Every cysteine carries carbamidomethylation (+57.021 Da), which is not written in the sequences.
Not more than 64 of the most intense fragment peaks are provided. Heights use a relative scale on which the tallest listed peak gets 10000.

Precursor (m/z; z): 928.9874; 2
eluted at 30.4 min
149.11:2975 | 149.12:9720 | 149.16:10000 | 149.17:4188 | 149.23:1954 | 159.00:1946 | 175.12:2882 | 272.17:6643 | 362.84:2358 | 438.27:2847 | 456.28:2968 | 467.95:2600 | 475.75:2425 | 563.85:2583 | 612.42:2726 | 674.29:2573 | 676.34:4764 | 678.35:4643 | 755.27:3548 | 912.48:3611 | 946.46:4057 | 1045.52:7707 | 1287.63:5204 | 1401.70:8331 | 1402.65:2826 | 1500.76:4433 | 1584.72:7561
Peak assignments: 946.46 y8 | 1045.52 y9 +V | 1401.70 y12 +NEI | 1500.76 y13 +V | 456.28 b4 | 438.27 b4-H2O
Putative peptide: IDKVNEIVETNRPDSK - 0.90
Mods: none
Calculated monoisotopic mass: 1855.9640 Da
Explained intensity: 26%
Protein: 26S proteasome non-ATPase regulatory subunit 6 (PSMD6, Q15008)
Position in protein: 347-362
Protein's organism: Homo sapiens
Measured neutral mass: 1855.960 Da

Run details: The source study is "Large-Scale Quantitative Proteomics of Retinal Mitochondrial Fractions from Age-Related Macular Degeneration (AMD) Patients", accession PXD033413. Taxonomy: Homo sapiens. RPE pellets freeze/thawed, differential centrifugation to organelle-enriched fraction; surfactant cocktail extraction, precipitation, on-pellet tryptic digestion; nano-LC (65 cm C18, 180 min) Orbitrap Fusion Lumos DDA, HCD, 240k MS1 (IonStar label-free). Conditions of this sample: material: retinal pigment epithelium, organelle-enriched fraction; clinical group: early AMD (Minnesota Grading System stage 2). Cleaved with trypsin. The instrument used was Orbitrap Fusion Lumos.